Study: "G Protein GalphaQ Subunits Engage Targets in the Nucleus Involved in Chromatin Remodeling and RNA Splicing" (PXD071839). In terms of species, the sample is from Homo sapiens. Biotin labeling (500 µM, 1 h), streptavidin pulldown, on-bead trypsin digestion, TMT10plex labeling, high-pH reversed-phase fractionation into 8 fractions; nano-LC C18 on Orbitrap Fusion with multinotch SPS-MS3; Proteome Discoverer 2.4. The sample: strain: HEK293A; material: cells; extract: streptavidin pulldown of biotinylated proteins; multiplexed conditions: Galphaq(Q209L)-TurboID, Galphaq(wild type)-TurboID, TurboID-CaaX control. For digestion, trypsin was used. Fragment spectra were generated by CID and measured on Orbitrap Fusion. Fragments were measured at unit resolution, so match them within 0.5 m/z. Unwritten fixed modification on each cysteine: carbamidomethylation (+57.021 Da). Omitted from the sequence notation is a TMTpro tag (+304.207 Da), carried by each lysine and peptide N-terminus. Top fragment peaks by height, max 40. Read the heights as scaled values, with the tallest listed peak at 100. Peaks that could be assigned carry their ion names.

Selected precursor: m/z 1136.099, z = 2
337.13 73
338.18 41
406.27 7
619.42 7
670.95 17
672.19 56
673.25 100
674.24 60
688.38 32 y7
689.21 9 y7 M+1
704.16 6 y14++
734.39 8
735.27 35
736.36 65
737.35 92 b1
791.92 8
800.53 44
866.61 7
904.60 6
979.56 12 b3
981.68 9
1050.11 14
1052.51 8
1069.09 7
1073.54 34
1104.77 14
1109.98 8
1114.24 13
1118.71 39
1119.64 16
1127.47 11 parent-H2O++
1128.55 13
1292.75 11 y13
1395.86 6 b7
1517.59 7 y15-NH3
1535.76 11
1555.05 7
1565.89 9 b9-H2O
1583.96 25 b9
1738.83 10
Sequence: KQNSNSQSTPGSSGQR (prob. 90%)
Modified residues: only the fixed ones | Chemical formula: C79[13C]14H157N27[15N]4O34 | Calculated mass: 2270.1860 Da | Explained intensity: 23% | Backbone bonds with an ion: 5 of 15 | Residues the ladder does not order: S4-Q7, S8-T9, P10-R16